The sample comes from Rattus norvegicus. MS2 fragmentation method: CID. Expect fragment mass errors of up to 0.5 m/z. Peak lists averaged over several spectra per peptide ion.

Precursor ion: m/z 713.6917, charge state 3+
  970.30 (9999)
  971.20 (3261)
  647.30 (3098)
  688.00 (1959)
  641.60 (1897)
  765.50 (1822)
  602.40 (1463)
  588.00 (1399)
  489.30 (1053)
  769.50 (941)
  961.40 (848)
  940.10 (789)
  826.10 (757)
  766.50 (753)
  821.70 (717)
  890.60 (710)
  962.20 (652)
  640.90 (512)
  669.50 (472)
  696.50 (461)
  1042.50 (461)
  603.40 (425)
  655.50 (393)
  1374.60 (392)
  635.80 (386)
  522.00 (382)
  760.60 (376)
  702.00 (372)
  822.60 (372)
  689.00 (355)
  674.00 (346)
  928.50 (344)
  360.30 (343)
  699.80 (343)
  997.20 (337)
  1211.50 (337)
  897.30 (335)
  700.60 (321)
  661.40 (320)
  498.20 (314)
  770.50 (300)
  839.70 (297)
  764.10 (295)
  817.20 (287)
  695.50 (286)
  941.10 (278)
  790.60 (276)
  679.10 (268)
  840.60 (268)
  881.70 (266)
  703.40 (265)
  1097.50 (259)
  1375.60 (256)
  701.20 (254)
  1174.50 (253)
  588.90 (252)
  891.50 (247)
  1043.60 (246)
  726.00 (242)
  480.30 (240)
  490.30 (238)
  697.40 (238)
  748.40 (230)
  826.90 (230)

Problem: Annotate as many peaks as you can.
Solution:
360.30 → y3
489.30 → y4
602.40 → y5
765.50 → y6
928.50 → y7
1042.50 → y8
970.30 → y16(2+)
1097.50 → b10
1374.60 → b12
688.00 → b12(2+)
769.50 → b13(2+)
890.60 → b15(2+)
940.10 → b16(2+)
748.40 → y6-NH3
480.30 → b5-H2O
961.40 → y16-NH3(2+) or y16-H2O(2+)
490.30 → y4 iso1
603.40 → y5 iso1
766.50 → y6 iso1
1043.60 → y8 iso1
1375.60 → b12 iso1

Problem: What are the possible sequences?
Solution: SIPTVNENLENYYLEVNK
Posterior probability: 99%
Not ruled out: -